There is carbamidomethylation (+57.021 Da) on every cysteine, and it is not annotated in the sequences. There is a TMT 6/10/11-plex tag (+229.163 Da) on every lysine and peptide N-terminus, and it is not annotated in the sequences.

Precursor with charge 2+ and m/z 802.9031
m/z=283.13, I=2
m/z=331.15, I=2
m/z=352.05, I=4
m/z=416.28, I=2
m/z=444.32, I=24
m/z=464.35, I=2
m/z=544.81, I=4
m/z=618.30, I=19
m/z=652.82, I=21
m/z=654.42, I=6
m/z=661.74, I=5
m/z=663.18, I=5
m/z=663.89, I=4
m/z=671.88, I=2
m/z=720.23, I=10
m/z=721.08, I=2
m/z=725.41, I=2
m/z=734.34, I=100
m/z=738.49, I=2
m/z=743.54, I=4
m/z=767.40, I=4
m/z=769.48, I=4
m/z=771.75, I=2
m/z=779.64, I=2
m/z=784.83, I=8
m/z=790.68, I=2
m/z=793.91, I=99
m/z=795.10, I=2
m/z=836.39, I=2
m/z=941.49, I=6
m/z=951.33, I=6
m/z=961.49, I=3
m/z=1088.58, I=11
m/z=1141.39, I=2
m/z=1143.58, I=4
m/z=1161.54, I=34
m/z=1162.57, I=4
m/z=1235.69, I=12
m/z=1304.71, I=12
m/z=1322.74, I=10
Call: TIPIDGDFFSYT
Probability: 99%
Precursor mass error: -3.5 ppm; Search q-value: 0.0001; Protein match: Aldehyde dehydrogenase, mitochondrial (Aldh2, P11884); Position in protein: 162-173; Observed mass: 1603.792 Da; Specificity: one end was not made by the enzyme; Residues the ladder does not order: P3-I4, G6-D7, Y11-T12
Ion assignments:
m/z=283.13, I=2 = y2
m/z=331.15, I=2 = b1
m/z=352.05, I=4 = unassigned
m/z=416.28, I=2 = a2
m/z=444.32, I=24 = b2
m/z=464.35, I=2 = unassigned
m/z=544.81, I=4 = unassigned
m/z=618.30, I=19 = unassigned
m/z=652.82, I=21 = unassigned
m/z=654.42, I=6 = b4
m/z=661.74, I=5 = unassigned
m/z=663.18, I=5 = unassigned
m/z=663.89, I=4 = unassigned
m/z=671.88, I=2 = unassigned
m/z=720.23, I=10 = unassigned
m/z=721.08, I=2 = unassigned
m/z=725.41, I=2 = unassigned
m/z=734.34, I=100 = unassigned
m/z=738.49, I=2 = unassigned
m/z=743.54, I=4 = unassigned
m/z=767.40, I=4 = unassigned
m/z=769.48, I=4 = b5
m/z=771.75, I=2 = unassigned
m/z=779.64, I=2 = unassigned
m/z=784.83, I=8 = unassigned
m/z=790.68, I=2 = unassigned
m/z=793.91, I=99 = precursor-H2O 2+
m/z=795.10, I=2 = unassigned
m/z=836.39, I=2 = y7
m/z=941.49, I=6 = b7
m/z=951.33, I=6 = y8
m/z=961.49, I=3 = unassigned
m/z=1088.58, I=11 = b8
m/z=1141.39, I=2 = unassigned
m/z=1143.58, I=4 = y10-H2O
m/z=1161.54, I=34 = y10
m/z=1162.57, I=4 = y10 isotope
m/z=1235.69, I=12 = b9
m/z=1304.71, I=12 = b10-H2O
m/z=1322.74, I=10 = b10

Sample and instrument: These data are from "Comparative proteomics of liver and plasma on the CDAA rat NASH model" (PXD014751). The origin of the sample is Rattus norvegicus. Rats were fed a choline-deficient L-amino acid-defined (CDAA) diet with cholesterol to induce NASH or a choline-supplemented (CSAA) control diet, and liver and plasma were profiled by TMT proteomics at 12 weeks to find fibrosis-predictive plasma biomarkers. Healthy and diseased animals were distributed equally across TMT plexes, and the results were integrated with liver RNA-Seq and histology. Sample conditions: strain: Han Wistar (RjHan:WI); time: 12 weeks on diet; diet: CDAA and CSAA animals mixed in one TMT plex. The proteins underwent trypsin digestion. The instrument was Orbitrap Fusion Lumos, and the fragmentation method was CID. Expect fragment mass errors of up to 0.5 m/z.